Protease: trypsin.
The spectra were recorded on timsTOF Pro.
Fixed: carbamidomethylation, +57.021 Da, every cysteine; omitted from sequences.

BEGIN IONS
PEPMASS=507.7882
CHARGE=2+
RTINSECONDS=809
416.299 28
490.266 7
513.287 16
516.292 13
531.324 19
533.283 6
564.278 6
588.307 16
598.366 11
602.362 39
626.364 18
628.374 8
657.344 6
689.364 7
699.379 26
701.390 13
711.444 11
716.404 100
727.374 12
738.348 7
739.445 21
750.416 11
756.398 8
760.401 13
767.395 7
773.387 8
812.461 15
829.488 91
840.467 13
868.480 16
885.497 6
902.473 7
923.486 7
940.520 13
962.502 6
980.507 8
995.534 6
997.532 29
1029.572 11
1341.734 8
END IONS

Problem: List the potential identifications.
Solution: GQLNADLRK
Assignment confidence: near certain, 99%

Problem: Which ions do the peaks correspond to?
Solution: 416.299 y3 | 531.324 y4 | 602.362 y5 | 699.379 y6-NH3 | 716.404 y6 | 812.461 y7-NH3 | 829.488 y7 | 940.520 y8-NH3

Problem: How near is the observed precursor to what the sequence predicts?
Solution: Theoretical m/z 507.7882; mass error +0.1 ppm.